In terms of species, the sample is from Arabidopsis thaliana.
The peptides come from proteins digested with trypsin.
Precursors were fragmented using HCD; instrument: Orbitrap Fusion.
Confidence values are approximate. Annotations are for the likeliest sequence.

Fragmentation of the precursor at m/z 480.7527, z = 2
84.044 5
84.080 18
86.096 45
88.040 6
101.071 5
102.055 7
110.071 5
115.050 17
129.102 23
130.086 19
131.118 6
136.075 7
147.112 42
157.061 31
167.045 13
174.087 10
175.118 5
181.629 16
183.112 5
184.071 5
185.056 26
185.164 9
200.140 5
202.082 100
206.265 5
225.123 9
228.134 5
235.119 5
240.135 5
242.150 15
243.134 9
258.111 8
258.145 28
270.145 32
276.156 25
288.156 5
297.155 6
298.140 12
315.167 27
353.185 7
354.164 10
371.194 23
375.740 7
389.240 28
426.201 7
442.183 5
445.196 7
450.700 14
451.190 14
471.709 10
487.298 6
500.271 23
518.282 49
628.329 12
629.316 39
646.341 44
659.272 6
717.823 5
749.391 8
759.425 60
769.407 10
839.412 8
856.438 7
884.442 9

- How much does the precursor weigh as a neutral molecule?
  The neutral mass is 959.491 Da, from (m/z − 1.00728) × 2.

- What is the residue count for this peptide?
  Residues: 8.

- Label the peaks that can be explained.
  y(1) = 147.11, y(2) = 276.16, y(3) = 389.24, y(4) = 518.28, y(5) = 646.34, y(6) = 759.43, b(2) = 202.08, b(3) = 315.17, y(1)-H2O = 129.10, y(1)-NH3 = 130.09, y(2)-H2O = 258.15, y(4)-H2O = 500.27, y(5)-H2O = 628.33, y(5)-NH3 = 629.32, y(7)-NH3 = 856.44, b(2)-H2O = 184.07, b(2)-NH3 = 185.06, b(3)-H2O = 297.16, b(3)-NH3 = 298.14, b(4)-NH3 = 426.20, a(2) = 174.09, int. NL-CO = 200.14, int. EL-H2O = 225.12, int. NL = 228.13, int. LQ = 242.15, int. EL = 243.13, int. QE = 258.11, int. LQE-H2O = 353.19, int. LQE = 371.19, Imm-E-H2O = 84.04, Imm-K-NH3 = 84.08, Imm-L/I = 86.10, Imm-Q = 101.07, Imm-E = 102.06

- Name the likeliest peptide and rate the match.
  SNLQELEK [0.99]

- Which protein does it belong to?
  Zinc finger (C3HC4-type RING finger) family protein (IAP1, F4ICB5), residues 168 to 175 (not unique: other genes encoding it, 3).

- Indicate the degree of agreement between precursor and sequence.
  That is an error of -1.6 ppm, since the calculated m/z is 480.7535.

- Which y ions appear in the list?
  y1, y2, y3, y4, y5 and y6.